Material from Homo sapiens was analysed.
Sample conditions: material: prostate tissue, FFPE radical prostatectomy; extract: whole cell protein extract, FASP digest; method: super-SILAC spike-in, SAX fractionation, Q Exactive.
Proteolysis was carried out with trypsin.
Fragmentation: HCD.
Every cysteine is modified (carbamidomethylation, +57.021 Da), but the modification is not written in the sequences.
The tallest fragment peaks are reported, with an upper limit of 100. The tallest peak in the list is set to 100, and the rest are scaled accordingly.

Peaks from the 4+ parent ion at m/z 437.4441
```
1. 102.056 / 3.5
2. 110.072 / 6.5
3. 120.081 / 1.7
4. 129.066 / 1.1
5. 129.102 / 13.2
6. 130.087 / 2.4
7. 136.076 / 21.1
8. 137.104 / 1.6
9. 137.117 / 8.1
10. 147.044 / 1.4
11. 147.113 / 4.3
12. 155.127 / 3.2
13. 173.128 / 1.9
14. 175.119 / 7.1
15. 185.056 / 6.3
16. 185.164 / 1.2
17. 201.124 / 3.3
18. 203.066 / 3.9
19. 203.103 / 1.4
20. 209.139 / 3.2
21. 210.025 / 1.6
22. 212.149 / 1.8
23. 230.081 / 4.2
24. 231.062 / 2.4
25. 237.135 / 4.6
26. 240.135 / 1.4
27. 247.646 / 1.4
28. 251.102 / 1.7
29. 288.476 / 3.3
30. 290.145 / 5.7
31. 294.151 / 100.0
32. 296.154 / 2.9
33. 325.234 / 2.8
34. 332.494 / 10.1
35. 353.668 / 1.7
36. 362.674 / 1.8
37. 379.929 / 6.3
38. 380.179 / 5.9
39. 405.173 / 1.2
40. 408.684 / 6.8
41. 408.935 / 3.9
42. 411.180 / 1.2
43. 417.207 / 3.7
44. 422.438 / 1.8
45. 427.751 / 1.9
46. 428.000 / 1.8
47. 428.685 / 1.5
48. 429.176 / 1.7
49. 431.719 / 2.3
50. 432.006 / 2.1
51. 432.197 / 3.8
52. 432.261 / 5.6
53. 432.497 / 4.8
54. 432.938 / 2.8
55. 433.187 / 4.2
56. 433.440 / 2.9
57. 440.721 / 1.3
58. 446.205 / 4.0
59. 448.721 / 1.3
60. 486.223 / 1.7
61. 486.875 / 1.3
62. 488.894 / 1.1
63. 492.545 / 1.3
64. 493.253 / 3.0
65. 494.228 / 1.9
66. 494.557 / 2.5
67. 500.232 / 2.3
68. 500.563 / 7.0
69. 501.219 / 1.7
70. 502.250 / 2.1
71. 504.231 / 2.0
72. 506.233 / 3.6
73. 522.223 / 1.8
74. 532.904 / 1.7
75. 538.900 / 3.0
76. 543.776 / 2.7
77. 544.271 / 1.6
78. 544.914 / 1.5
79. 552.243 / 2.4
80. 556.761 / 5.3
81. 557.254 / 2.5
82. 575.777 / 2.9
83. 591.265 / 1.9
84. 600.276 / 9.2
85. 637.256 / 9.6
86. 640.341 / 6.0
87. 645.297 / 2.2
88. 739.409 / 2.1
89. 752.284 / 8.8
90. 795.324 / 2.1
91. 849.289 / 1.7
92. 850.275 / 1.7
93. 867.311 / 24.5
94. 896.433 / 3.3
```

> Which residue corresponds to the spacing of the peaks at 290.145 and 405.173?
The separation is 115.028, consistent with aspartate (D) at residue mass 115.027.

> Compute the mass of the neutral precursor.
Result 1745.747 Da; calc: (m/z − 1.00728) × 4.

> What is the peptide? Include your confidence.
DDYSRDDYRRDDR - firm

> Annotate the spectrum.
136.076 immonium Y, 175.119 y1, 203.066 a2, 231.062 b2, 251.102 int. YS, 290.145 y2, 294.151 y6^3+, 332.494 y7^3+, 379.929 y11^4+, 380.179 y11^4+ iso1, 405.173 y3, 408.684 y12^4+, 408.935 y12^4+ iso1, 431.719 y6-18^2+, 432.938 parent-18^4+, 433.187 parent-17^4+, 433.440 parent-17^4+ iso1, 440.721 y6^2+, 506.233 y11^3+, 637.256 b5, 752.284 b6, 867.311 b7